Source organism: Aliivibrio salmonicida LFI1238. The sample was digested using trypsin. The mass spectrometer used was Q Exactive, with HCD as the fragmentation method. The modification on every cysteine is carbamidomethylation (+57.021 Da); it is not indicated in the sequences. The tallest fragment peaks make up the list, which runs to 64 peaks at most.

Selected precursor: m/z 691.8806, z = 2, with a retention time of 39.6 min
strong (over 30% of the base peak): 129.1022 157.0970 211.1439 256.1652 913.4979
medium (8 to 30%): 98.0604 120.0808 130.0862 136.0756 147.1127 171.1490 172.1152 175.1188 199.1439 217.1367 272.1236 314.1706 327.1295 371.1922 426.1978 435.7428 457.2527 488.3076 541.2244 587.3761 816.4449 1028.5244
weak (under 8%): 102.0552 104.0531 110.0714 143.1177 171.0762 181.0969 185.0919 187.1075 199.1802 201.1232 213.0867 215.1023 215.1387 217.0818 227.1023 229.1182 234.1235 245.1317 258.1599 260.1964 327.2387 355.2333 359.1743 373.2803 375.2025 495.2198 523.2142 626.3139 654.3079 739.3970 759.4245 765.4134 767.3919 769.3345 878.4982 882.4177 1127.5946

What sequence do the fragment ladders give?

Precursor m/z 691.8806 at 2+ works out to 1381.747 Da neutral mass.

The y series goes from the C-terminus, and its starting value is water plus a proton (19.018):
y1 147.1127: +128.0949 = K
y2 260.1964: +113.0837 = L/I
y3 373.2803: +113.0839 = L/I
y4 488.3076: +115.0273 = D
y5 587.3761: +99.0685 = V
y7 759.4245: +172.0484 = perhaps D + G (order unknown)
y8 816.4449: +57.0204 = G
y9 913.4979: +97.0530 = P
y10 1028.5244: +115.0265 = D
y11 1127.5946: +99.0702 = V
How far from the last y ion to MH+? 255.16 = perhaps R + V (order unknown)

With a proton (1.007) as the starting point, the b ladder from the N-terminus reads:
b(n) 157.0970: +156.0897 = perhaps R, or G + V (order unknown)
b(n) 256.1652: +99.0682 = V
b(n) 355.2333: +99.0681 = V

The steps fix (156.0897 Da)VVDPG(172.0484 Da)VDLLK, where a mass stands for residues that they leave open. Any L could be I.

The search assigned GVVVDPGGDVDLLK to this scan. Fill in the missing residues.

GV accounts for the 156.0897 gap (calc. 156.090).
GD accounts for the 172.0484 gap (calc. 172.048).
Peptide mass: 1381.745 Da (calculated).

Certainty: 0.99
Annotation:
129.1022 → a2
130.0862 → y1-17
147.1127 → y1
157.0970 → b2
171.1490 → internal VV-28
185.0919 → internal DP-28
187.1075 → internal VD-28
199.1439 → internal VV
201.1232 → internal DL-28
213.0867 → internal DP
215.1023 → internal VD
229.1182 → internal DL
256.1652 → b3
260.1964 → y2
272.1236 → internal GDV
314.1706 → internal VVD
327.1295 → internal DPGG
327.2387 → a4
355.2333 → b4
373.2803 → y3
426.1978 → internal PGGDV
457.2527 → y9^2+
488.3076 → y4
541.2244 → internal PGGDVD
587.3761 → y5
759.4245 → y7
816.4449 → y8
913.4979 → y9
1028.5244 → y10
1127.5946 → y11